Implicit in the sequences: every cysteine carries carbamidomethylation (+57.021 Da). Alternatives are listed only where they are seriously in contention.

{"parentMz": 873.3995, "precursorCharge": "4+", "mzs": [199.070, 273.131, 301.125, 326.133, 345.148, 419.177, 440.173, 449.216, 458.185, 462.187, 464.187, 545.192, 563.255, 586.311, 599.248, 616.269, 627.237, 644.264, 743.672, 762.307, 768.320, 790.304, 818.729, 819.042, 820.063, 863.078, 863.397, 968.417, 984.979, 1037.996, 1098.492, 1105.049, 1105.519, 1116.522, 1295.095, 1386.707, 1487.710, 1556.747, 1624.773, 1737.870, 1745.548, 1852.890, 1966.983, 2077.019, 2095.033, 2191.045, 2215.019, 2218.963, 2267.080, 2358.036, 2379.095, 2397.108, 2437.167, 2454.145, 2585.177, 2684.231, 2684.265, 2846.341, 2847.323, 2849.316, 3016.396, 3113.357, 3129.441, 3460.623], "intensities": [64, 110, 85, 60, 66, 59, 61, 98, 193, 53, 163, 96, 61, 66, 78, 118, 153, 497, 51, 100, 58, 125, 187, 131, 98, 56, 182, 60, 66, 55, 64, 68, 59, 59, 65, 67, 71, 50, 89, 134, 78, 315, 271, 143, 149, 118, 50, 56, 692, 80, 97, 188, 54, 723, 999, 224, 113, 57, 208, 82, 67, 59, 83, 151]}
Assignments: 326.133 b3-H2O+ | 419.177 VMGM internal | 440.173 b4-H2O+ | 449.216 WYV internal | 458.185 b4+ | 627.237 b5-NH3+ | 644.264 b5+ | 790.304 b6-NH3+ | 818.729 y21+++ | 1105.049 y18++ | 1487.710 y12+ | 1624.773 y13+ | 1737.870 y14+ | 1852.890 y15+ | 2077.019 y17-H2O+ | 2095.033 y17+ | 2191.045 y18-H2O+ | 2379.095 y20-H2O+ | 2397.108 y20+ | 2454.145 y21+ | 2585.177 y22+ | 2684.265 y23+ | 2847.323 y24+ | 3016.396 y25-NH3+ | 3129.441 y26-H2O+
Interpretation: DEVNWYVMGMGNEIDLHTVHFHGHSFQYK, 90%
Precursor error: +0.9 ppm | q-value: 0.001 | Protein match: Ceruloplasmin (Cp, Q61147) | Precursor neutral mass: 3489.569 Da | Residues the ladder does not order: D1-N4, M10-G11, E13-I14, T18-K29

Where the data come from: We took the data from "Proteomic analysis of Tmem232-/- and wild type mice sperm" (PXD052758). Source species: Mus musculus. The sample: material: sperm from caudal epididymis; time: 8 weeks old; multiplexed genotypes: Tmem232 knockout and wild type. The proteins underwent trypsin digestion. Spectrometer: timsTOF Pro. Fragments with a clear isotope pattern were recalculated as singly charged ions.